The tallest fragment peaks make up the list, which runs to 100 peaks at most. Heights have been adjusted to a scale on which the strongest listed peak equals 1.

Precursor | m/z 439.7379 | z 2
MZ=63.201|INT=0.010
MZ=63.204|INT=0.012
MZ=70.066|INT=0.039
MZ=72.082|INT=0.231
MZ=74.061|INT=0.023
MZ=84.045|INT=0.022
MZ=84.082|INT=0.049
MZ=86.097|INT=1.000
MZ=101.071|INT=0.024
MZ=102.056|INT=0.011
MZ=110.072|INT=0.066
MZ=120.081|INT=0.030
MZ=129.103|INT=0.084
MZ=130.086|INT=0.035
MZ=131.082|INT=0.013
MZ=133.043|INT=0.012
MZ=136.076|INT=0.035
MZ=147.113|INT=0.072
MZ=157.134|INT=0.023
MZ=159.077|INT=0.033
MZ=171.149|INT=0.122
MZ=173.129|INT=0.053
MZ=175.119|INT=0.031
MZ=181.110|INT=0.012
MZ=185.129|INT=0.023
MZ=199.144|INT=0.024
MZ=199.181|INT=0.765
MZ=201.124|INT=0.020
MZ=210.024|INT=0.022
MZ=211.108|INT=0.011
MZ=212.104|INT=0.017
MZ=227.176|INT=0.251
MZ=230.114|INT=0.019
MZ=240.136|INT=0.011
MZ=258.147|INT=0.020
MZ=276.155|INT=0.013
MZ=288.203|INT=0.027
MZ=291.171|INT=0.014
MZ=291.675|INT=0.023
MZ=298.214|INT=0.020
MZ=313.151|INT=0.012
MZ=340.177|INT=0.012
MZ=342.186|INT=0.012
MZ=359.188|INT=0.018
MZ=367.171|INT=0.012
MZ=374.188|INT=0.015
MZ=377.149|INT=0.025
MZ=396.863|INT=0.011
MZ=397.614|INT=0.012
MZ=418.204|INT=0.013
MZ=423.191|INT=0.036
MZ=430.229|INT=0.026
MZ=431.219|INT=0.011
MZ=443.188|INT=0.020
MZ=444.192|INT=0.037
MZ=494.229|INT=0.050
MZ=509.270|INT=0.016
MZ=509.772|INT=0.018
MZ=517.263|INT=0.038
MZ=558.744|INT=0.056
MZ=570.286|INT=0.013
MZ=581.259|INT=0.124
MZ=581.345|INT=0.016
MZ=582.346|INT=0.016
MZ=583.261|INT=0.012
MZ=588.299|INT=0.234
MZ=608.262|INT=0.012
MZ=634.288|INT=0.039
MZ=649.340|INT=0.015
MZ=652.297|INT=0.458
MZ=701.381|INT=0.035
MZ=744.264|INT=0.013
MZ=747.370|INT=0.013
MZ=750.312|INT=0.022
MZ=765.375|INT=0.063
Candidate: LLASAM(+15.99)EK, 0.99
Molecular formula: C37H67N9O13S | Theoretical neutral mass: 877.4579 Da | Precursor error: +3.8 ppm | Share of listed intensity explained: 75% | From protein: Heat shock protein 60, mitochondrial (HSP60, P19882) | Taxon: Saccharomyces cerevisiae | Measured neutral mass: 877.461 Da | Order not shown by the fragments: none
Labelled peaks: imm. E-18 (84.045) | imm. K-17 (84.082) | imm. L/I (86.097) | imm. E (102.056) | y1-18 (129.103) | y1-17 (130.086) | internal AS-28 (131.082) | y1 (147.113) | internal LA-28 (157.134) | internal AS (159.077) | internal LA (185.129) | a2 (199.181) | internal ASA-18 (212.104) | b2 (227.176) | internal ASA (230.114) | y2-18 (258.147) | y2 (276.155) | b3 (298.214) | y7-18^2 (374.188) | internal ASAM(+15.99) (377.149) | y3 (423.191) | y4-64 (430.229) | p-17^2 (431.219) | y4 (494.229) | y5-64 (517.263) | y5 (581.259) | y6-64 (588.299) | y6-18 (634.288) | y6 (652.297) | y7-64 (701.381) | y7-18 (747.370) | y7 (765.375)

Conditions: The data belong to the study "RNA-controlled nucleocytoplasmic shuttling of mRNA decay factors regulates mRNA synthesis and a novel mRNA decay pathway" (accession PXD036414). The biological source of the sample is Saccharomyces cerevisiae. The sample: treatment: anti-FLAG pull-down (bait Xrn1-FLAG); extract: SDS-PAGE in-gel tryptic digest. Protease: trypsin. Which instrument and fragmentation? Q Exactive and HCD.